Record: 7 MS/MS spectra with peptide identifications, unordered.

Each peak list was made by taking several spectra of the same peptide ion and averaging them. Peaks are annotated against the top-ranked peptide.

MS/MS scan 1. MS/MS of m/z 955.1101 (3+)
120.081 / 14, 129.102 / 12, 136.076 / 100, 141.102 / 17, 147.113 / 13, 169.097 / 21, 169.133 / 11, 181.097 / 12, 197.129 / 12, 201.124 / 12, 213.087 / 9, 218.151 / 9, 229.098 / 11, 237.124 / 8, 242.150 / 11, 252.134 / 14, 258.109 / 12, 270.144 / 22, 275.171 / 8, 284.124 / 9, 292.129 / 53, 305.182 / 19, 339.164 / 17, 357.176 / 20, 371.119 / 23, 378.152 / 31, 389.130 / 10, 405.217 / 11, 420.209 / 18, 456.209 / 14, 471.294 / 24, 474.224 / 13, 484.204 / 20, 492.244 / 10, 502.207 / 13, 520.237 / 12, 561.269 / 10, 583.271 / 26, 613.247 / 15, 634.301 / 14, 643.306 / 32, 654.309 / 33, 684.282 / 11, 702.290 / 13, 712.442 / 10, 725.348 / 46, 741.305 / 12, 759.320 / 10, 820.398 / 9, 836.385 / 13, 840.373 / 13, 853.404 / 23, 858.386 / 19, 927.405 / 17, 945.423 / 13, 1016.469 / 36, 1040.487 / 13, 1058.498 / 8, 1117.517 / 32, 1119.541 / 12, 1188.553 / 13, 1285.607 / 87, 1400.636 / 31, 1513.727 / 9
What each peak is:
| m/z | ion |
|---|---|
| 147.113 | y1 +K |
| 218.151 | y2 +A |
| 305.182 | y3 +S |
| 420.209 | y4 +D |
| 583.271 | y5 +Y |
| 654.309 | y6 +A |
| 725.348 | y7 +A |
| 853.404 | y8 +Q |
| 1016.469 | y9 +Y |
| 1117.517 | y10 +T |
| 1188.553 | y11 +A |
| 1285.607 | y12 +P |
| 643.306 | y12^2+ |
| 1400.636 | y13 +D |
| 1513.727 | y14 +I |
| 389.130 | b4 |
| 702.290 | b7 +IEA |
| 759.320 | b8 +G |
| 858.386 | b9 +V |
| 945.423 | b10 +S |
| 1058.498 | b11 +L |
| 129.102 | y1-H2O |
| 201.124 | y2-NH3 |
| 836.385 | y8-NH3 |
| 634.301 | y12-H2O^2+ |
| 371.119 | b4-H2O |
| 484.204 | b5-H2O |
| 613.247 | b6-H2O |
| 684.282 | b7-H2O |
| 741.305 | b8-H2O |
| 840.373 | b9-H2O |
| 927.405 | b10-H2O |
| 1040.487 | b11-H2O |
| 141.102 | int(PA-CO) |
| 169.097 | int(PA) |
| 213.087 | int(DP) |
| 252.134 | int(PAT-H2O) |
| 258.109 | int(EAG) |
| 270.144 | int(PAT) |
| 284.124 | int(DPA) |
| 292.129 | int(YQ) |
| 357.176 | int(EAGV) |
| 561.269 | int(PATYQ) |
| 136.076 | imm. Y |
Sequence: EGSDIEAGVSLYQ[+0.9840]IDPATYQAAYDSAK
Assignment confidence: 0.99
Competing matches: none
Mods: deamidation on Q13; Intensity explained: 78%; Order taken from the database: E1-D4, I5-A7, Y12-Q13

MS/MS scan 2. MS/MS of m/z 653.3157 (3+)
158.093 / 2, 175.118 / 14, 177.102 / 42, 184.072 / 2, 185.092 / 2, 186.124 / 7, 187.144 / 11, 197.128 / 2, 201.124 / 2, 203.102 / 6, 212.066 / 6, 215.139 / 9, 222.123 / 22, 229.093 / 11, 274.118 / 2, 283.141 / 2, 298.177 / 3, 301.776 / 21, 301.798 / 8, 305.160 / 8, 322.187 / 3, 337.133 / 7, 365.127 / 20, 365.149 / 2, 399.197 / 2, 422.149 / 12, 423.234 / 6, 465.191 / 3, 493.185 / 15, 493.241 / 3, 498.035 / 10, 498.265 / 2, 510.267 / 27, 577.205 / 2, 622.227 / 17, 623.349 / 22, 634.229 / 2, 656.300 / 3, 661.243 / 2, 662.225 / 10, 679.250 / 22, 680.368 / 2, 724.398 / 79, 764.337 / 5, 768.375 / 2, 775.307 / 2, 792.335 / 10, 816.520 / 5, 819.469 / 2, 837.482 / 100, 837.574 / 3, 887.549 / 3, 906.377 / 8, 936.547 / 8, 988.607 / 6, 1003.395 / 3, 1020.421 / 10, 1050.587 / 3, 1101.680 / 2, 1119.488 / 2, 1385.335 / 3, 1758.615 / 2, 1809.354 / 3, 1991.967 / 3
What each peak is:
| m/z | ion |
|---|---|
| 175.118 | y1 +R |
| 322.187 | y2 +F |
| 423.234 | y3 +T |
| 510.267 | y4 +S |
| 623.349 | y5 +L |
| 724.398 | y6 +T |
| 837.482 | y7 +I |
| 936.547 | y8 +V |
| 1050.587 | y9 +N |
| 158.093 | y1-NH3 |
| 305.160 | y2-NH3 |
| 493.241 | y4-NH3 |
| 819.469 | y7-H2O |
| 187.144 | int(IT-CO) |
| 197.128 | int(IT-H2O) |
| 201.124 | int(LS) |
| 215.139 | int(IT) |
| 229.093 | int(NN) |
| 399.197 | int(GLNN) |
Sequence: [+58.0055]-FC[+58.0055]GAEGLNNVITLSTFR
Assignment confidence: 0.99
Competing matches: none
Mods: carboxymethylation on the N-terminus and carboxymethylation on C2; Intensity explained: 49%; Order taken from the database: F1-N8

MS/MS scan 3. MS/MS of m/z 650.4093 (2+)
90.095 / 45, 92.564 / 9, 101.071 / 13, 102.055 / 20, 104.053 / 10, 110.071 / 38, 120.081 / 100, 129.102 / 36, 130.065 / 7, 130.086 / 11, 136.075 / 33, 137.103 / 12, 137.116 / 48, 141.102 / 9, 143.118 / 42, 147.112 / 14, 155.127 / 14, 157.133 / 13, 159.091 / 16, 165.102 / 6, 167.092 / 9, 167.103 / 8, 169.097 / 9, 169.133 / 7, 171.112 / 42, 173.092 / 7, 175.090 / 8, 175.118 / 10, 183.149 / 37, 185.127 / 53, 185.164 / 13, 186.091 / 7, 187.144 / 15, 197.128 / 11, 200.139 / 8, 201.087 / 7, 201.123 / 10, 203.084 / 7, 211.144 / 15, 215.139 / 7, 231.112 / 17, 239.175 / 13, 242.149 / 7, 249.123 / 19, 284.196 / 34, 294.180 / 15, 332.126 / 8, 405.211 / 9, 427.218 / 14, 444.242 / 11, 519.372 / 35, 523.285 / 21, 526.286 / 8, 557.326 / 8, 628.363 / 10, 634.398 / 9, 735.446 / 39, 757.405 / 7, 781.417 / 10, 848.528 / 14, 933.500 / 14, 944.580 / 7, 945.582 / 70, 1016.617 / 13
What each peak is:
| m/z | ion |
|---|---|
| 185.127 | y1 +R[+10.0083] |
| 519.372 | y4 +VVK[+8.0142] |
| 634.398 | y5 +D |
| 735.446 | y6 +T |
| 848.528 | y7 +I |
| 945.582 | y8 +P |
| 1016.617 | y9 +A |
| 171.112 | b2 +GL |
| 284.196 | b3 +L |
| 143.118 | a2 |
| 427.218 | int(PITD) |
| 526.286 | int(PITDV) |
Sequence: GLLAPITDVVK[+8.0142]R[+10.0083]
Assignment confidence: 0.99
Competing matches: none
Mods: a heavy SILAC label on K11 and a heavy SILAC label on R12; Intensity explained: 31%; Order taken from the database: G1-L2, V9-K11

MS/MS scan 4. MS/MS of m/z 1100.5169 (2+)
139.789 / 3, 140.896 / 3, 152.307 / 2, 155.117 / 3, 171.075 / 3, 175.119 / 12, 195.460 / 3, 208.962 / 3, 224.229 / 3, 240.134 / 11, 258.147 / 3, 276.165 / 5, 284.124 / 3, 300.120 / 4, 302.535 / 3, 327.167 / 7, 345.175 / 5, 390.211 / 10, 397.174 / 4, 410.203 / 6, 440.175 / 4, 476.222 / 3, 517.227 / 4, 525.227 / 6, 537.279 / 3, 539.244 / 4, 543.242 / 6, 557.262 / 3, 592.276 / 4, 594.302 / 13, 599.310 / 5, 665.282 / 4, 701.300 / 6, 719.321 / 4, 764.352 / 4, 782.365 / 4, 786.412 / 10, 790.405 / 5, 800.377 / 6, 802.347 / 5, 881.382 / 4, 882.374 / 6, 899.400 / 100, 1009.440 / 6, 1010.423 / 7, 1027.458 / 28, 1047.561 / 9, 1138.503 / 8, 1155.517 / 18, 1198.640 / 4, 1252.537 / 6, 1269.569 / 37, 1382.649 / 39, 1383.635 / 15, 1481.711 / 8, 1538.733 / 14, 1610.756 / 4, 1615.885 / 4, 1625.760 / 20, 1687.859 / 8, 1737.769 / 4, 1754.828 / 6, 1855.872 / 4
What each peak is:
| m/z | ion |
|---|---|
| 175.119 | y1 +R |
| 276.165 | y2 +T |
| 390.211 | y3 +N |
| 537.279 | y4 +F |
| 594.302 | y5 +G |
| 802.347 | y6 +Y[+44.9851] |
| 899.400 | y7 +P |
| 1027.458 | y8 +Q |
| 1155.517 | y9 +Q |
| 1269.569 | y10 +N |
| 1382.649 | y11 +L |
| 1481.711 | y12 +V |
| 1538.733 | y13 +G |
| 1625.760 | y14 +S |
| 1754.828 | y15 +E |
| 1855.872 | y16 +T |
| 258.147 | b3 +GTV |
| 345.175 | b4 +S |
| 719.321 | b8 |
| 881.382 | y7-H2O |
| 882.374 | y7-NH3 |
| 1009.440 | y8-H2O |
| 1010.423 | y8-NH3 |
| 1138.503 | y9-NH3 |
| 1252.537 | y10-NH3 |
| 1737.769 | y15-NH3 |
| 240.134 | b3-H2O |
| 327.167 | b4-H2O |
| 557.262 | b6-H2O |
| 701.300 | b8-H2O |
| 800.377 | b9-H2O |
| 1383.635 | y11 isotope |
Sequence: GTVSTESGVLNQQPY[+44.9851]GFNTR
Assignment confidence: 0.99
Competing matches: none
Mods: nitration on Y15; Intensity explained: 76%; Order taken from the database: G1-V3

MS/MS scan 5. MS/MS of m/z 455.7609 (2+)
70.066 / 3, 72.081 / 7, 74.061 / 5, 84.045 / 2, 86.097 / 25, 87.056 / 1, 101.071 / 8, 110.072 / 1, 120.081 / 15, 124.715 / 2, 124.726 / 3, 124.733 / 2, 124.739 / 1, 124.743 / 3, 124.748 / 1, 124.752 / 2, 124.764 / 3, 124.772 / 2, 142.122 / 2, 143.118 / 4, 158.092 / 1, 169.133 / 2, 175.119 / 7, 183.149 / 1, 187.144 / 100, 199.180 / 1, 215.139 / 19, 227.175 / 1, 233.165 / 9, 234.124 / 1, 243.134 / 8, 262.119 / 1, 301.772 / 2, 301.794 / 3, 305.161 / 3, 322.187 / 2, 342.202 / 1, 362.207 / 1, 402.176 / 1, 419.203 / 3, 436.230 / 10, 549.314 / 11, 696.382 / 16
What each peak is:
| m/z | ion |
|---|---|
| 175.119 | y1 +R |
| 322.187 | y2 +F |
| 436.230 | y3 +N |
| 549.314 | y4 +I |
| 696.382 | y5 +F |
| 215.139 | b2 +TL |
| 362.207 | b3 +F |
| 158.092 | y1-NH3 |
| 305.161 | y2-NH3 |
| 419.203 | y3-NH3 |
| 74.061 | a1 |
| 187.144 | a2 |
| 234.124 | int(NF-CO) |
| 262.119 | int(NF) |
| 86.097 | imm. L/I |
| 87.056 | imm. N |
| 120.081 | imm. F |
Sequence: TLFINFR
Assignment confidence: 0.99
Competing matches: none
Mods: none; Intensity explained: 75%; Order taken from the database: T1-L2

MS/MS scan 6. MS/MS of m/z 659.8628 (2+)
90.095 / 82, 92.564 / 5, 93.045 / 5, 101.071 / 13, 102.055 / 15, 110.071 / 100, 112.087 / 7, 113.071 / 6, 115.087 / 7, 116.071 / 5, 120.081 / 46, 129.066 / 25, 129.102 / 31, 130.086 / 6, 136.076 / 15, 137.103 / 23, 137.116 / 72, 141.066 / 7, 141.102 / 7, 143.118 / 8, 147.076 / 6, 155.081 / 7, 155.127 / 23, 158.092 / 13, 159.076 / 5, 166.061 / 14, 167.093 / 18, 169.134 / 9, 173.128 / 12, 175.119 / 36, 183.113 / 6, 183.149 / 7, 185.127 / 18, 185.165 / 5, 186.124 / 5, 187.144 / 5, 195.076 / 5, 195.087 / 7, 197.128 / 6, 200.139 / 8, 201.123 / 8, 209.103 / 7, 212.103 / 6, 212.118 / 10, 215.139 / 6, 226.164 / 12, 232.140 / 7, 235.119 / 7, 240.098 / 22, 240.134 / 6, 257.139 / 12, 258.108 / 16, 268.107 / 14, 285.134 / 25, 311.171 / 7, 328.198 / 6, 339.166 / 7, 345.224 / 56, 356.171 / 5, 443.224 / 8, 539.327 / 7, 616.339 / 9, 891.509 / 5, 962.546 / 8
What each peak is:
| m/z | ion |
|---|---|
| 155.127 | y1 +K[+8.0142] |
| 226.164 | y2 +A |
| 539.327 | y5 +AEL |
| 891.509 | y8 +SEK[+8.0142] |
| 962.546 | y9 +A |
| 258.108 | b2 +EQ |
| 137.116 | y1-H2O |
| 240.098 | b2-H2O |
| 339.166 | b3-H2O |
| 102.055 | a1 |
| 101.071 | imm. Q |
Sequence: EQVASEK[+8.0142]AELAK[+8.0142]
Assignment confidence: 0.90
Competing matches: none
Mods: a heavy SILAC label on K7 and a heavy SILAC label on K12; Intensity explained: 21%; Order taken from the database: E1-Q2, S5-K7, A8-L10

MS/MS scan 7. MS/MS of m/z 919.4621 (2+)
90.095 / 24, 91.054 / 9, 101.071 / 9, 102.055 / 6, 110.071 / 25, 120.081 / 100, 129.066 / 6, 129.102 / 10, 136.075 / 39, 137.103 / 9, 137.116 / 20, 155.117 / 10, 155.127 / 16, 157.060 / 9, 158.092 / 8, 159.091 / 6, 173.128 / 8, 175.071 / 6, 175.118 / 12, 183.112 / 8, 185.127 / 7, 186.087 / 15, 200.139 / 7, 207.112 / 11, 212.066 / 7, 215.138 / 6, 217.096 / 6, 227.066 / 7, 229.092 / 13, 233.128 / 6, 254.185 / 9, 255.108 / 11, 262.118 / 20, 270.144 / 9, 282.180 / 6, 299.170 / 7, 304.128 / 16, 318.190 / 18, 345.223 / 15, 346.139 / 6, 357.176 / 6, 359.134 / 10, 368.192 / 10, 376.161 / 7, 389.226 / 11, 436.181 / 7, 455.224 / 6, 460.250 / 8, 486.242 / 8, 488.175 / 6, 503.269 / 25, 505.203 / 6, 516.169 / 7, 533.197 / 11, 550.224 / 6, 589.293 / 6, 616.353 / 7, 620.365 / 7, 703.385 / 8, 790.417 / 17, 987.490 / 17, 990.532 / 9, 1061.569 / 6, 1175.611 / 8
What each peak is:
| m/z | ion |
|---|---|
| 155.127 | y1 +K[+8.0142] |
| 318.190 | y2 +Y |
| 389.226 | y3 +A |
| 503.269 | y4 +N |
| 616.353 | y5 +I |
| 703.385 | y6 +S |
| 790.417 | y7 +S |
| 990.532 | y9 +SI |
| 1061.569 | y10 +A |
| 1175.611 | y11 +N |
| 175.071 | b2 +SS |
| 436.181 | b4 +FN |
| 550.224 | b5 +N |
| 137.116 | y1-H2O |
| 486.242 | y4-NH3 |
| 157.060 | b2-H2O |
| 304.128 | b3-H2O |
| 533.197 | b5-NH3 |
| 158.092 | int(NA-CO) |
| 186.087 | int(NA) |
| 229.092 | int(NN) |
| 262.118 | int(FN) |
| 299.170 | int(INA) |
| 376.161 | int(FNN) |
| 120.081 | imm. F |
| 136.075 | imm. Y |
Sequence: SSFNNINASISSINAYK[+8.0142]
Assignment confidence: 0.99
Competing matches: none
Mods: a heavy SILAC label on K17; Intensity explained: 55%; Order taken from the database: F3-N4, S9-I10

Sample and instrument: Sample source (organism): Escherichia coli. For these spectra the fragmentation method was HCD.